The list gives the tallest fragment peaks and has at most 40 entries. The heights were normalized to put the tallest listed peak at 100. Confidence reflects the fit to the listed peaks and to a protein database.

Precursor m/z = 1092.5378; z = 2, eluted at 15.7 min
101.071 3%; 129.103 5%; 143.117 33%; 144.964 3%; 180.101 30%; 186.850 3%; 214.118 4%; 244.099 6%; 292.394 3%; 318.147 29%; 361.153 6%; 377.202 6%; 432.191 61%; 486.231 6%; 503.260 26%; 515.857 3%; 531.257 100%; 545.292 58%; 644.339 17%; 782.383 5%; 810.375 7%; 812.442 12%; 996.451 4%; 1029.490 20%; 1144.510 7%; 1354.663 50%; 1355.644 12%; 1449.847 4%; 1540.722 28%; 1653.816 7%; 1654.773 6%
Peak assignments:
377.202,y3
545.292,y5
812.442,y8
1029.490,y10
1144.510,y11
1354.663,y13
1540.722,y15
1653.816,y16
318.147,b2
432.191,b3
531.257,b4
644.339,b5
129.103,y1-H2O
143.117,a1
503.260,a4
214.118,int(NV)
361.153,int(M[Oxidation]NV)
Proposed peptide: [Carbamidomethyl]-IM[Oxidation]NVIGEPIDGC[Carbamidomethyl]GPIPATEK
Probability correct: 0.90
Competing matches: -
Chemical formula: C93H154N24O32S2
Theoretical neutral mass: 2183.0602 Da
Precursor error: +0.4 ppm
Bonds covered: 10 of 19
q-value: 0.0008
Source protein: ATP synthase F(1) complex catalytic subunit beta, mitochondrial (atp5f1b, Q55CS9)
Taxon: Dictyostelium discoideum
Measured neutral mass: 2183.061 Da

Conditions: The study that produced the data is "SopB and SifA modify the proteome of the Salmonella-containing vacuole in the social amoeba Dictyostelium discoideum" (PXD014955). The study covers Dictyostelium discoideum and Salmonella enterica subsp. enterica serovar Typhimurium str. 14028S. Experimental condition: fraction: gel slice 4. Digest: trypsin. Fragmentation: HCD; instrument: Q Exactive.